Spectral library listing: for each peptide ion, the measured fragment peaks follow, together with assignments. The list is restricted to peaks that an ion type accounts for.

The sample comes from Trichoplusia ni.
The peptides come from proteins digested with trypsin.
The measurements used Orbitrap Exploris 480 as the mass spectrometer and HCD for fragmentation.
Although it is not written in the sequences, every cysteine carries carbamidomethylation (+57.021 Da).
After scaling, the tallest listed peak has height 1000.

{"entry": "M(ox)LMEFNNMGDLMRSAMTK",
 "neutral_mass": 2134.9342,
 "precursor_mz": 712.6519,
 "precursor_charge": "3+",
 "moz": [120.081,129.102,130.086,147.113,233.094,233.131,248.160,261.090,261.126,328.169,392.165,469.251,677.820,808.374,824.421,863.890,872.894,937.495,938.412,938.911,1052.531,1109.550,1240.581,1468.685],
 "h": [385,567,253,427,96,1000,324,160,358,119,264,87,86,232,106,89,172,172,163,260,118,388,103,119],
 "ion": ["imm(F)","y_1-H2O","y_1-NH3","y_1","int. MT","a_2","y_2","int. ME","b_2","b_3-CH4SO","b_3","y_8^2","y_12^2","y_14^2","y_7","y_15-H2O^2","y_15^2","y_8","y_16^2","y_16^2+i","y_9","y_10","y_11","y_13"]}
Assignment confidence: 0.99